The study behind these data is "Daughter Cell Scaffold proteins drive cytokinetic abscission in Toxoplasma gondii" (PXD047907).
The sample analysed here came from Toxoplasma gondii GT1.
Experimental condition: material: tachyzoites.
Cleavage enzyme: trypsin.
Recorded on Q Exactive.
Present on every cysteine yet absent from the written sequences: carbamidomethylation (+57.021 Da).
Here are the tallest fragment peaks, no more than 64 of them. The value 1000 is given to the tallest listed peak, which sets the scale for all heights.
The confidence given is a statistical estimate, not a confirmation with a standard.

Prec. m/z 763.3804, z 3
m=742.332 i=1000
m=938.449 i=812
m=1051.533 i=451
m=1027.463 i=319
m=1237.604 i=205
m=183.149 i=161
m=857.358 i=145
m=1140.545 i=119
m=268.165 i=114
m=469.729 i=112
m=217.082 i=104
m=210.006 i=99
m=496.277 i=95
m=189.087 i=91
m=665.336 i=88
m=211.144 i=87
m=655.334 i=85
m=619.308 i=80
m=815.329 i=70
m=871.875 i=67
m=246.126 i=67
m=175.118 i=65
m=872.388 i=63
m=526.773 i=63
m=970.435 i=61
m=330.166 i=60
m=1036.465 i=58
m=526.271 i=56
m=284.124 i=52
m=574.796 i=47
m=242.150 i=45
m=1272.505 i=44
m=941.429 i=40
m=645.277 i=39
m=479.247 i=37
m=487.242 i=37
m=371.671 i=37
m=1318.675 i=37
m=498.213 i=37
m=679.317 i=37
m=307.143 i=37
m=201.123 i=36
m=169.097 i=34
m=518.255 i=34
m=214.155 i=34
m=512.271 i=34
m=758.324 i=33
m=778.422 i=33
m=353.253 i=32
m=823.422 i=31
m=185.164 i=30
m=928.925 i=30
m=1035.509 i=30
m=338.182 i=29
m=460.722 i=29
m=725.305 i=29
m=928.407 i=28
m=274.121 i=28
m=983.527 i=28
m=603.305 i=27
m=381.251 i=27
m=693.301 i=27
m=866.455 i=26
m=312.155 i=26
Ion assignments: y_1 at 175.12; y_2 at 338.18; y_3 at 498.21; y_4 at 645.28; y_5 at 742.33; y_5²⁺ at 371.67; y_6 at 857.36; y_7 at 970.44; y_8 at 1027.46; y_9 at 1140.55; y_10 at 1237.60; y_10²⁺ at 619.31; b_2 at 274.12; b_4 at 487.24; b_6 at 655.33; b_8 at 823.42; b_9 at 938.45; b_9²⁺ at 469.73; b_10 at 1051.53; b_10²⁺ at 526.27; b_11²⁺ at 574.80; b_13 at 1318.68; y_5-NH3 at 725.31; b_9-H2O²⁺ at 460.72; a_2 at 246.13; internal PA at 169.10; internal LP-CO at 183.15; internal LP at 211.14; internal PLG at 268.17; internal PAD at 284.12; internal LPLG at 381.25; internal PLGLD at 496.28; b_10²⁺ iso1 at 526.77
Hits:
1) CLGRPAPADLPLGLDPFCYR - secure
Modified residues: only the fixed ones; Elemental formula: C102H158N28O28S2; Calculated monoisotopic mass: 2287.1242 Da; Matched intensity: 76%; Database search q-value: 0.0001; Residues the ladder does not order: C1-L2, G3-R4, P5-A6, P7-A8